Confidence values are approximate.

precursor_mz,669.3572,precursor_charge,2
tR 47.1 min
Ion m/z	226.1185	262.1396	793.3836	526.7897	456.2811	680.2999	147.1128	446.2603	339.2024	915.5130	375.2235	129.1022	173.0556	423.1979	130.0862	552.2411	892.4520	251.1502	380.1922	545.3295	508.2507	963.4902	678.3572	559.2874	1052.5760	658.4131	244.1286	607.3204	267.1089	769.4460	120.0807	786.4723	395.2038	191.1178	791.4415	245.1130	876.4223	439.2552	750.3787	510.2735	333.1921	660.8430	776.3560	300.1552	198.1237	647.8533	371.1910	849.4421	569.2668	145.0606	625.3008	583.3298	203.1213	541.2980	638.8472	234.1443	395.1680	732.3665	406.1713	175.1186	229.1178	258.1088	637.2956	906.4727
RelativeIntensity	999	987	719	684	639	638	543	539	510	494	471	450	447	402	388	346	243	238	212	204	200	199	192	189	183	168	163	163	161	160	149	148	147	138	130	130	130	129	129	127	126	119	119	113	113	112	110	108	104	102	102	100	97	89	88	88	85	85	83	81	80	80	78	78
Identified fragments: y1+ +K (147.1128), y2+ +D (262.1396), y3+ +L (375.2235), y4+ +A (446.2603), y5+ +V (545.3295), y6+ +L (658.4131), y7+ +Q (786.4723), y8+ +E (915.5130), y9+ +H (1052.5760), y9++ (526.7897), y10++ +L (583.3298), b1+ +[Carbamyl]-E (173.0556), b3+ +LH (423.1979), b4+ +E (552.2411), b5+ +Q (680.2999), b6+ +L (793.3836), b7+ +V (892.4520), b8+ +A (963.4902), y1-H2O+ (129.1022), y1-NH3+ (130.0862), y2-H2O+ (244.1286), y2-NH3+ (245.1130), y7-NH3+ (769.4460), b6-NH3+ (776.3560), a1+ (145.0606), a3+ (395.2038), prec-NH3++ (660.8430), int. LD (229.1178), int. LH (251.1502), int. EQ (258.1088), int. HE (267.1089), int. ALD (300.1552), int. EQL (371.1910), int. LHE (380.1922), int. HEQ (395.1680), int. LHEQ (508.2507)
Best match: [Carbamyl]-ELHEQLVALDK (confidence 99%)
Chemical formula: C58H96N16O20
Calculated mass: 1336.6987 Da
Intensity explained: 68%
Source protein: Carnitine O-palmitoyltransferase 2, mitochondrial (CPT2, P23786)
Position in protein: 94-104
Observed mass: 1336.700 Da
Stretches of unproven order: none

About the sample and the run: Derived from Homo sapiens. Sample conditions: clinical group: histologically normal; time: adult; material: monocytes; extract: basic reversed-phase peptide fractionation; method: basic reversed-phase fractionation, LTQ Orbitrap Elite; fraction: 16. Cleavage enzyme: trypsin. The peptide ions were fragmented by HCD.